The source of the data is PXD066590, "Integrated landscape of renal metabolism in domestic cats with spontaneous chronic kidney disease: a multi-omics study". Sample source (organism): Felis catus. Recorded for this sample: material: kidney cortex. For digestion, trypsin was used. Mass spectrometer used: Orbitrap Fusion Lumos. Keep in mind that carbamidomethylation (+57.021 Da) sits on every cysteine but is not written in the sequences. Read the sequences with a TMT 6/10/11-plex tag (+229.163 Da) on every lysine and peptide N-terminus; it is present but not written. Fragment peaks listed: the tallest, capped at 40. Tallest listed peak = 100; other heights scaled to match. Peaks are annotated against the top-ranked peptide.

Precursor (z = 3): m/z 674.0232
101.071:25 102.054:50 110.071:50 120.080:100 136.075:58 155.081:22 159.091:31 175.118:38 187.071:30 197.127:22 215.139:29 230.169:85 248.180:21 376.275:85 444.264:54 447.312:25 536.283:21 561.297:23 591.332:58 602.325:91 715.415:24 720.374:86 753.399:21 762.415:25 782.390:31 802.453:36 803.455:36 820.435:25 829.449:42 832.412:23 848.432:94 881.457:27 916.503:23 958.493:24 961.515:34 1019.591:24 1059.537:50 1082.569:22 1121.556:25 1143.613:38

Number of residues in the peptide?
It contains 15 residues.

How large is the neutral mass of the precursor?
2019.048 Da, i.e. (m/z − 1.00728) × 3.

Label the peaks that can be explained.
imm Q = 101.071, imm E = 102.054, imm F = 120.080, y1 = 175.118, LT-H2O internal = 197.127, LT internal = 215.139, cleaved tag = 230.169, b2 = 444.264, b3 = 591.332, y5 = 602.325, b4 = 720.374, a5 = 820.435, y7 = 829.449, b5 = 848.432, y8 = 958.493, b6 = 961.515, y9 = 1059.537

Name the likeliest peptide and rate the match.
VDFEQLTENLGQLER 99%

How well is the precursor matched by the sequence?
Using the theoretical m/z of 674.0231, one obtains an error of +0.1 ppm.

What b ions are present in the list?
b2, b3, b4, b5 and b6.

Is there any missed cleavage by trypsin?
None present.